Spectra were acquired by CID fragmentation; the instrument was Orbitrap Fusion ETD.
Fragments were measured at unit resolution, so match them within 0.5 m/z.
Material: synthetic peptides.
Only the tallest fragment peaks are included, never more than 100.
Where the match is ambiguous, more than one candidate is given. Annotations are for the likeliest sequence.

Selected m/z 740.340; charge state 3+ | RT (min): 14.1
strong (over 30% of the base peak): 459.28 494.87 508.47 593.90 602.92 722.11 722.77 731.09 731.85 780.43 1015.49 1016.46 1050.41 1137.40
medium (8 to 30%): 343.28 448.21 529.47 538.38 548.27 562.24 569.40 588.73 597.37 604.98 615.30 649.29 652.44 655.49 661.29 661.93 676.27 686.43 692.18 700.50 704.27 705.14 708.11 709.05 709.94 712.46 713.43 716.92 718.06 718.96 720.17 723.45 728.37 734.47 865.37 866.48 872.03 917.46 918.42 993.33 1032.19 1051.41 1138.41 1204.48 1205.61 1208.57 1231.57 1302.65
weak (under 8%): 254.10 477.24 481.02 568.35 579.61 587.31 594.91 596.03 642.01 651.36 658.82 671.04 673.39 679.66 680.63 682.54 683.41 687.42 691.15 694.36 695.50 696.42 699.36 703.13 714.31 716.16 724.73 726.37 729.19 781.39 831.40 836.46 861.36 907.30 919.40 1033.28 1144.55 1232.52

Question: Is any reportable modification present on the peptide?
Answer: Yes. Modification list: carbamidomethylation on C21.

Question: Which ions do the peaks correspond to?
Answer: {"y4": 477.24, "y5 +A": 548.27, "y6 +Q": 676.27, "y8 +GQ": 861.36, "y9 +G": 918.42, "y10 +P": 1015.49, "y10^2": 508.47, "y11 +E": 1144.55, "y12 +S": 1231.57, "y13 +A": 1302.65, "y21^2": 1032.19, "b8": 780.43, "b9 +H": 917.46, "b10^2 +A": 494.87, "b11^2 +S": 538.38, "b12 +E": 1204.48, "b12^2": 602.92, "b13^2 +P": 651.36, "b17^2": 836.46, "b18^2 +A": 872.03, "b11-H2O^2": 529.47, "b12-H2O^2": 593.90, "b15-H2O^2": 699.36, "b9^2 or y4-H2O": 459.28, "prec-H2O^3": 734.47, "b8 13C": 781.39, "y9 13C": 919.40, "y10 13C": 1016.46, "b12 13C": 1205.61, "y12 13C": 1232.52}

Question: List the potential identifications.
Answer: RGSYGSTAHASEPGGQQAAAC(cam)R
Probability correct: 0.99